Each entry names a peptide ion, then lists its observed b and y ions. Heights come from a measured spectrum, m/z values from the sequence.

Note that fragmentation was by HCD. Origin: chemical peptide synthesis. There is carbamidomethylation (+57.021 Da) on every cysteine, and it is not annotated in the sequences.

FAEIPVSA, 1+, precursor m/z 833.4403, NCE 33
177.087: 10 <y2>
219.113: 58 <b2>
276.155: 7 <y3>
348.155: 100 <b3>
373.208: 95 <y4>
461.239: 8 <b4>
486.292: 7 <y5>
558.292: 3 <b5>

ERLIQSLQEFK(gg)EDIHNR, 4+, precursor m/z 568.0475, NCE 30
175.119: 21 <y1>
213.614: 7 <y3^2>
270.156: 16 <y4^2>
289.162: 23 <y2>
320.692: 9 <b5^2>
364.208: 18 <b6^2>
399.235: 14 <b3>
426.221: 41 <y3>
512.319: 50 <b4>
513.260: 25 <y7^2>
539.305: 26 <y4>
586.794: 65 <y8^2>
640.378: 36 <b5>
651.315: 82 <y9^2>
654.332: 25 <y5>
715.345: 62 <y10^2>
727.410: 100 <b6>
771.887: 15 <y11^2>
783.374: 42 <y6>
815.403: 14 <y12^2>
840.494: 33 <b7>
968.552: 11 <b8>
1025.512: 12 <y7>

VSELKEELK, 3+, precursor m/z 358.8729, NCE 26
147.113: 15 <y1>
187.108: 4 <b2>
260.197: 19 <y2>
323.692: 2 <y5^2>
380.234: 19 <y6^2>
389.239: 3 <y3>
444.755: 4 <y7^2>
488.271: 100 <y8^2>
518.282: 15 <y4>
646.377: 20 <y5>
759.461: 28 <y6>
888.504: 1 <y7>

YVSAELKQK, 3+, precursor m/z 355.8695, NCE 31
147.113: 20 <y1>
258.679: 20 <y4^2>
263.139: 20 <b2>
275.171: 60 <y2>
323.200: 13 <y5^2>
358.719: 73 <y6^2>
402.235: 100 <y7^2>
403.266: 67 <y3>
451.769: 13 <y8^2>
516.350: 87 <y4>
645.393: 93 <y5>
716.430: 53 <y6>
803.462: 67 <y7>

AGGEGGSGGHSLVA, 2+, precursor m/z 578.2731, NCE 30
129.066: 23 <b2>
186.087: 48 <b3>
189.123: 56 <y2>
315.130: 46 <b4>
372.151: 6 <b5>
427.673: 23 <b11^2>
484.215: 42 <b12^2>
526.298: 5 <y5>
533.749: 27 <b13^2>
542.755: 6 <y13^2>
583.320: 7 <y6>
640.341: 17 <y7>
727.373: 17 <y8>
784.395: 31 <y9>
841.416: 100 <y10>
854.339: 18 <b11>
967.423: 62 <b12>
970.459: 11 <y11>
1027.480: 14 <y12>
1084.502: 7 <y13>